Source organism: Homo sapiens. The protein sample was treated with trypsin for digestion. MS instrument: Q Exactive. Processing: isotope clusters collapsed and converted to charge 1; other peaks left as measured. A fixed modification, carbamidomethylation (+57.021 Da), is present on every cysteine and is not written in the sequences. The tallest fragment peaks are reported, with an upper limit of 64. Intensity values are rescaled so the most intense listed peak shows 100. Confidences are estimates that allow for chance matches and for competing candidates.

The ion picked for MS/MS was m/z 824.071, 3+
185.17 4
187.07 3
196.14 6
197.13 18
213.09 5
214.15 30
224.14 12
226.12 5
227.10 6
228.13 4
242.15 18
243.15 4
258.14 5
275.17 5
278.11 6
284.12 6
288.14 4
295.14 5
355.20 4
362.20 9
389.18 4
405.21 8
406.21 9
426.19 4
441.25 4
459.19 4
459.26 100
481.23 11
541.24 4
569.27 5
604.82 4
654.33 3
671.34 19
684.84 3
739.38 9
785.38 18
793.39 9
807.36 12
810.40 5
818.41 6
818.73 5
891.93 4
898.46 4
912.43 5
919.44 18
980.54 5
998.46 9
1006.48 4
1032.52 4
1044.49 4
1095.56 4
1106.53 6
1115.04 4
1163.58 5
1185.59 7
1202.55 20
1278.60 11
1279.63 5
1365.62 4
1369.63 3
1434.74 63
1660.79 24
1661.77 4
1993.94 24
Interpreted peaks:
ion	m/z
y_2 +QK	275.17
y_3 +S	362.20
y_4 +P	459.26
y_6 +PD	671.34
y_7 +N	785.38
y_8 +L	898.46
y_10 +TW	1185.59
y_15	1660.79
y_16(2+) +Y	912.43
y_19(2+) +YNK	1115.04
b_2 +QL	242.15
b_3 +Y	405.21
b_17(2+)	1006.48
y_2-NH3	258.14
y_4-H2O	441.25
y_19-NH3(2+)	1106.53
b_2-H2O	224.14
b_6-NH3	793.39
b_12-NH3	1369.63
b_12-H2O(2+)	684.84
b_15-NH3(2+)	891.93
b_17-H2O	1993.94
a_2	214.15
int PD	213.09
int LN	228.13
int NK	243.15
int YN	278.11
int TW	288.14
int YNK	406.21
int YNKY	569.27
Ranking:
1. QLYNKYPDAVATWLNPDPSQK + a sodium ion in place of a proton (+21.982 Da) (site open)	90%
Neutral mass: 2469.191 Da